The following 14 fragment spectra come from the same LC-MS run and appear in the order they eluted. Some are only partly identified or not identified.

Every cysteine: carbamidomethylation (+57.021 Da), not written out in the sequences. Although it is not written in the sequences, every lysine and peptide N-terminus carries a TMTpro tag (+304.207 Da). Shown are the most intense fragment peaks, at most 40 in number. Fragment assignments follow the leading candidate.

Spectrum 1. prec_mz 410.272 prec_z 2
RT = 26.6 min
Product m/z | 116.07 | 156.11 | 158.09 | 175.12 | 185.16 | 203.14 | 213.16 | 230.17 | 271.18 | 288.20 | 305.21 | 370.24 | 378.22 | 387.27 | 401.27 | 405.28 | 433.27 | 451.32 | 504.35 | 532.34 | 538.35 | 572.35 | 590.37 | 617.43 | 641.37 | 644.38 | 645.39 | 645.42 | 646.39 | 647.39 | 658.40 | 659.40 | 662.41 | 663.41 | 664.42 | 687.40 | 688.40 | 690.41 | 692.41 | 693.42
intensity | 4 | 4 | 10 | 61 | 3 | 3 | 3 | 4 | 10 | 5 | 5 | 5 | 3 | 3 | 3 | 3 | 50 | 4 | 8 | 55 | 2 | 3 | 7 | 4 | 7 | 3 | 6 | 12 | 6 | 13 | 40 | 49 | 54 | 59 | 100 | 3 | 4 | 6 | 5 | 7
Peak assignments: none
First choice: unassigned

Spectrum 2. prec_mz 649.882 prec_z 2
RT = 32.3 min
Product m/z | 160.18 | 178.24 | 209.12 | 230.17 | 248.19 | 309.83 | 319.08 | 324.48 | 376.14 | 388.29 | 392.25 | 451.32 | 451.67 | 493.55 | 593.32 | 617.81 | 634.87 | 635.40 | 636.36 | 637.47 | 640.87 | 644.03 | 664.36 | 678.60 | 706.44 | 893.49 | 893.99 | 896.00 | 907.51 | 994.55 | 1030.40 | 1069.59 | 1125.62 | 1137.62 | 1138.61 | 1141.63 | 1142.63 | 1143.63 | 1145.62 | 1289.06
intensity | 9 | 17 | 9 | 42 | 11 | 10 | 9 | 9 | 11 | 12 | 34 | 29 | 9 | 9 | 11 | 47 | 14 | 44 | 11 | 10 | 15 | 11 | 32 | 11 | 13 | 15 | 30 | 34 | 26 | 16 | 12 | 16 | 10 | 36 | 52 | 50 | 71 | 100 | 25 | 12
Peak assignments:
- b_1, 392.25
- y_1, 451.32
- b_3, 593.32
- y_3, 635.40
- a_4, 636.36
- parent-H2O(2+), 640.87
- b_4, 664.36
- y_4, 706.44
- y_6, 907.51
First choice: SNSAPSK
ID confidence: outside chance, 35%

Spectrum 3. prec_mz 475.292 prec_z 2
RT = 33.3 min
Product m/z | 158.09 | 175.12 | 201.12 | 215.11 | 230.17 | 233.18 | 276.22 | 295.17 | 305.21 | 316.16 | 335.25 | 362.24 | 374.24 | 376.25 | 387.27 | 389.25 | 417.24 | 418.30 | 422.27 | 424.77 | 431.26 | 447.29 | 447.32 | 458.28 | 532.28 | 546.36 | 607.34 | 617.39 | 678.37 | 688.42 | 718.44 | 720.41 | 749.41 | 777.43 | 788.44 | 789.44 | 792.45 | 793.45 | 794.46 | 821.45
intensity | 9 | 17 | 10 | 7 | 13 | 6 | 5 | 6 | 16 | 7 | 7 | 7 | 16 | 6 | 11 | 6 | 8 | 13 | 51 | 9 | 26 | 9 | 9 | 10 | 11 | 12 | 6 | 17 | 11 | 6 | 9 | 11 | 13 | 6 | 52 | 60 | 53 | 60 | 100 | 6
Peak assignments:
- y_1-NH3, 158.09
- y_1, 175.12
- y_2-NH3, 215.11
- cleaved tag, 305.21
- y_3-NH3, 316.16
- b_1, 418.30
- y_6, 532.28
- b_3, 546.36
- b_4, 617.39
- b_5, 718.44
First choice: LAGATGR
ID confidence: favoured, 80%

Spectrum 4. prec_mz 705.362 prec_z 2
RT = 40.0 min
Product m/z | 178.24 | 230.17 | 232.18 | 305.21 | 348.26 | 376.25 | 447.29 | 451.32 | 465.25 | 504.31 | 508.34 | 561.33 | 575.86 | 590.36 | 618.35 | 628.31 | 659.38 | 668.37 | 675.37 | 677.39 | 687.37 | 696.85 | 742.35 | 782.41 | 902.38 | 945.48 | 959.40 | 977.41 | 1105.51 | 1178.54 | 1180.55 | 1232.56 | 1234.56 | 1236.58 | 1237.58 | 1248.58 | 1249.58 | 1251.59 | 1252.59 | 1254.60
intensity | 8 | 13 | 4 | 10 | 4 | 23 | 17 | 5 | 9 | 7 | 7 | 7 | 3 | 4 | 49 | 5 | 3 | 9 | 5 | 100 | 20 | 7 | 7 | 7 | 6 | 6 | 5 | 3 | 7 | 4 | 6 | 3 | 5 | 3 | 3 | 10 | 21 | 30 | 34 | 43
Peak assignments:
- cleaved tag, 305.21
- y_1, 451.32
- b_1, 465.25
- y_2, 508.34
- y_3, 668.37
- parent-NH3(2+), 696.85
- b_4, 742.35
- b_5, 902.38
- y_6, 945.48
- b_6, 959.40
First choice: CGGYCGK
ID confidence: uncertain, 55%

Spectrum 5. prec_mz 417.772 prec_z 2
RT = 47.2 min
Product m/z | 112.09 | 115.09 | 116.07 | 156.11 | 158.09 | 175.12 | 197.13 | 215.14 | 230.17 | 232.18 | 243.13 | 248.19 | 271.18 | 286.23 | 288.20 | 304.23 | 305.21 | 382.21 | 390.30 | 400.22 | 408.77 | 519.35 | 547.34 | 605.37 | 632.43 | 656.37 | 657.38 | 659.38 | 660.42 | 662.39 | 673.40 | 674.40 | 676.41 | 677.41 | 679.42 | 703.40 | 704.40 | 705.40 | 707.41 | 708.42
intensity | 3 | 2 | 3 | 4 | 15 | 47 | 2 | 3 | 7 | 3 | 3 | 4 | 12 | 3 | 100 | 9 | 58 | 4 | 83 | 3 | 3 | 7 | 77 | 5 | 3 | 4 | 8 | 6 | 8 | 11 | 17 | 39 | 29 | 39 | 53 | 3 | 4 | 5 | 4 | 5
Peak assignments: none
First choice: unassigned

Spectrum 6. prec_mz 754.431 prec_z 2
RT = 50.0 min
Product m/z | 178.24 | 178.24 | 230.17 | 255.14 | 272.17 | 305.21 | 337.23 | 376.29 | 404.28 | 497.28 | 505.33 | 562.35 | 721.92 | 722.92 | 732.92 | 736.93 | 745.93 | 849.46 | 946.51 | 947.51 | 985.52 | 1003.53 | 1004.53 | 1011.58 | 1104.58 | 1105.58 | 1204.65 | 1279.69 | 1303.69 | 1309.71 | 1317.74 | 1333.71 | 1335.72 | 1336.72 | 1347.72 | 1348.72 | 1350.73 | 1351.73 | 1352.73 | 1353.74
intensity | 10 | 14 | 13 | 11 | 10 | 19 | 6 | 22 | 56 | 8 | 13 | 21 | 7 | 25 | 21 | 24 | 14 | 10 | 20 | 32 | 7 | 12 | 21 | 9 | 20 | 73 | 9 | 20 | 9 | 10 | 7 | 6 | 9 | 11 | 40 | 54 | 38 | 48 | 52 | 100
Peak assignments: none
First choice: not identified

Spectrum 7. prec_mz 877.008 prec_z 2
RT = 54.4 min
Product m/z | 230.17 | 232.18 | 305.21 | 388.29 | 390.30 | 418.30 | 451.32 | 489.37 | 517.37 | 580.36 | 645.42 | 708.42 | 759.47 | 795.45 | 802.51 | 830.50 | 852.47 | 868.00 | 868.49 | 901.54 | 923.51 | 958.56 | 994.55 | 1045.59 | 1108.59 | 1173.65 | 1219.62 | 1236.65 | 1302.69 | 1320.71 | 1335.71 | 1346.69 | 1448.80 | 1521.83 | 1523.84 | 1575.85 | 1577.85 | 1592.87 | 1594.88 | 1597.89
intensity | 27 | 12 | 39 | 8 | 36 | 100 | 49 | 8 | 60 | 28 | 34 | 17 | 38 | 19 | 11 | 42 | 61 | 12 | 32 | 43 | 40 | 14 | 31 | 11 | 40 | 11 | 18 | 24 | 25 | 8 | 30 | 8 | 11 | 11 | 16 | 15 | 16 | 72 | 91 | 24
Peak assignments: none
First choice: unidentified

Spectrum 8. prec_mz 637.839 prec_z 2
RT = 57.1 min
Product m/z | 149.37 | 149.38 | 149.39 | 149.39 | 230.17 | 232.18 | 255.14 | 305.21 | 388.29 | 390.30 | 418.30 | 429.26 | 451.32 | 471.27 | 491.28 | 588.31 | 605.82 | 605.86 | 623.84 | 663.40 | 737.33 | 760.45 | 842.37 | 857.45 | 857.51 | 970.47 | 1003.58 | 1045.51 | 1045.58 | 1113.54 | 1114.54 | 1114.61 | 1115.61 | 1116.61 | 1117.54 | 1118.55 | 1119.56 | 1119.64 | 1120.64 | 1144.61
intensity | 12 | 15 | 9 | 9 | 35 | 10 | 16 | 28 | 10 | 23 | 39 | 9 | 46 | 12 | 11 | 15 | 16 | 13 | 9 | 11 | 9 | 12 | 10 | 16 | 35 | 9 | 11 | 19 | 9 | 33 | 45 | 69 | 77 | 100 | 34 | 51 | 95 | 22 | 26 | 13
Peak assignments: none
First choice: unassigned

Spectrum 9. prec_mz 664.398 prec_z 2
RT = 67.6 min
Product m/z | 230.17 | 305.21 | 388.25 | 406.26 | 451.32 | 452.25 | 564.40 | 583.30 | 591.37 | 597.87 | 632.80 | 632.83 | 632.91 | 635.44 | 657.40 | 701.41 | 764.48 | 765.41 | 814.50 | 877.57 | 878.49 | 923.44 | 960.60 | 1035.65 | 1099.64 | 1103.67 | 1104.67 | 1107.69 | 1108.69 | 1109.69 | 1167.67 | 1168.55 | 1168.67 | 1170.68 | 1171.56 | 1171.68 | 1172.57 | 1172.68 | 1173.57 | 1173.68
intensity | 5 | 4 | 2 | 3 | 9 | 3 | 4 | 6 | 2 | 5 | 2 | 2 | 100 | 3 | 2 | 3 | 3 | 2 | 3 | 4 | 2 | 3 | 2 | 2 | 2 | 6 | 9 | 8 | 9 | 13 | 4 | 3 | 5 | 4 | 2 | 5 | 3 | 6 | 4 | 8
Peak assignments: none
First choice: no reliable match

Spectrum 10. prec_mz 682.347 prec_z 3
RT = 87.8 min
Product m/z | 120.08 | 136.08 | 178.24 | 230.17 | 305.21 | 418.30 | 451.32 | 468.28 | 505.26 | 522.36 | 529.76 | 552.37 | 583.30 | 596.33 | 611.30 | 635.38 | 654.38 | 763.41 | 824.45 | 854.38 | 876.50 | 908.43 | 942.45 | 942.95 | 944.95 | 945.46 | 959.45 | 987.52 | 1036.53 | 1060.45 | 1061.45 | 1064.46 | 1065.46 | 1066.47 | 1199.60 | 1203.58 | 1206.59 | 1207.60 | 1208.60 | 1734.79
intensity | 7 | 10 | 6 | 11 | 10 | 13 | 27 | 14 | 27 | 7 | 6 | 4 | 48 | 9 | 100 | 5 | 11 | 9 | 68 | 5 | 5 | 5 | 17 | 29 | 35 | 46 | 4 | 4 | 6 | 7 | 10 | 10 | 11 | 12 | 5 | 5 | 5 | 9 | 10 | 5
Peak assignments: none
First choice: unidentified

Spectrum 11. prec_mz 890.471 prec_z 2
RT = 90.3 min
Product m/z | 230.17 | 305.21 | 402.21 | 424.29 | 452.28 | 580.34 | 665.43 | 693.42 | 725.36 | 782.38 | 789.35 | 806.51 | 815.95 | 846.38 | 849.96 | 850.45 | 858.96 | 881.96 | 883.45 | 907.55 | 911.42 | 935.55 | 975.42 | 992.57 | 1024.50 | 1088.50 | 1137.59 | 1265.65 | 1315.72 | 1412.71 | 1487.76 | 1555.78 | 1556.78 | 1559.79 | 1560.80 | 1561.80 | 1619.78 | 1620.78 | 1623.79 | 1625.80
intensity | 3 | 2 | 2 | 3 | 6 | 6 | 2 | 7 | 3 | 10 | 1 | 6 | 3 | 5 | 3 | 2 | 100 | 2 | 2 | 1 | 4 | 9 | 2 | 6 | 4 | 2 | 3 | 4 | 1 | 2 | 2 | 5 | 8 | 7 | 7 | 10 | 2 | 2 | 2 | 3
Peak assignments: none
First choice: no peptide assigned
Several fragments fit a peptide of similar m/z: FQLLEGPPESM[+15.9949]GR [z=2] - b_2 580.34, b_3 693.42, y_7 789.35, b_4 806.51, y_8 846.38, b_5 935.55, y_9 975.42, b_6 992.57, y_10 1088.50, b_9 1315.72

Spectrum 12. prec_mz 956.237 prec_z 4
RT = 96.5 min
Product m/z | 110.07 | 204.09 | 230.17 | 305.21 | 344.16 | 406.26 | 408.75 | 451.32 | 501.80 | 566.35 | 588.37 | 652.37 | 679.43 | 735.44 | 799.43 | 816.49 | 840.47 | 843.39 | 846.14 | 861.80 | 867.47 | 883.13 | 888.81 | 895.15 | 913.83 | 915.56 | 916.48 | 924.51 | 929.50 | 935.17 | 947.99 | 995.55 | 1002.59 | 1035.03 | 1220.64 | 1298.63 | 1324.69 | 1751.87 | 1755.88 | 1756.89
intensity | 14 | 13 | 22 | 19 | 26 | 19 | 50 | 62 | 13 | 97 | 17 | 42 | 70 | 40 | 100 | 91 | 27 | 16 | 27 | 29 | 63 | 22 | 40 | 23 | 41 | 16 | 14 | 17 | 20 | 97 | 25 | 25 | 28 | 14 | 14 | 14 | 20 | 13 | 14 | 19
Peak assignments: none
First choice: not identified

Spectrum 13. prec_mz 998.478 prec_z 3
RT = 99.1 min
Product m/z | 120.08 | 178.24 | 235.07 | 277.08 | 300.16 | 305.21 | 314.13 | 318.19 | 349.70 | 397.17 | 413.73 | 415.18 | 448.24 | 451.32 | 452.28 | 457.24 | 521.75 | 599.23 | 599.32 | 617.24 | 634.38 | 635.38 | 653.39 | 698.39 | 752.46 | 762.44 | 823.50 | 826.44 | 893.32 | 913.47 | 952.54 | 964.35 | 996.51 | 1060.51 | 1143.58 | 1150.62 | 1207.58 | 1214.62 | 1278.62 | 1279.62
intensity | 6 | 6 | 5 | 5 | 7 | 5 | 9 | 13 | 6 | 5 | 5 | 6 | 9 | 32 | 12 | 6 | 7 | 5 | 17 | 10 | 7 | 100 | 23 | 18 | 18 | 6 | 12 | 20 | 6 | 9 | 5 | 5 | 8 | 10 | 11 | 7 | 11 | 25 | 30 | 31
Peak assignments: none
First choice: none found

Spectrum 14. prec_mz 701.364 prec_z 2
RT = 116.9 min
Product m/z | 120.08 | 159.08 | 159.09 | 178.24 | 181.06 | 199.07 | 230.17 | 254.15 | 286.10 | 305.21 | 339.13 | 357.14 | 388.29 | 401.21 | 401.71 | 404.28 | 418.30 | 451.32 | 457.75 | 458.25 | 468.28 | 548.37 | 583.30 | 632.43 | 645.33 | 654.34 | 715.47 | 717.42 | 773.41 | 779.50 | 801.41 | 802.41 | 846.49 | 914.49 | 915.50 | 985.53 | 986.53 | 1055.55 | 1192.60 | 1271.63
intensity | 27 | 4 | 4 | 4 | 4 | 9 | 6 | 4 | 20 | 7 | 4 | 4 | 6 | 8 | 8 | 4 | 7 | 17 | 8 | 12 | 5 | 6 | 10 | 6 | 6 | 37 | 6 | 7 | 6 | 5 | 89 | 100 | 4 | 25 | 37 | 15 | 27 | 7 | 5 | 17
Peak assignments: none
First choice: not identified

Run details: Source organism: Homo sapiens. Cell pellets lysed in NP-40 buffer with protease and phosphatase inhibitors; 50 µg protein trypsin-digested, TMTpro labelled, fractionated, and analysed on an Orbitrap Fusion Lumos with MS2 acquisition. Peptides were generated by digestion with trypsin. Spectra from Orbitrap Fusion Lumos, fragmentation method HCD.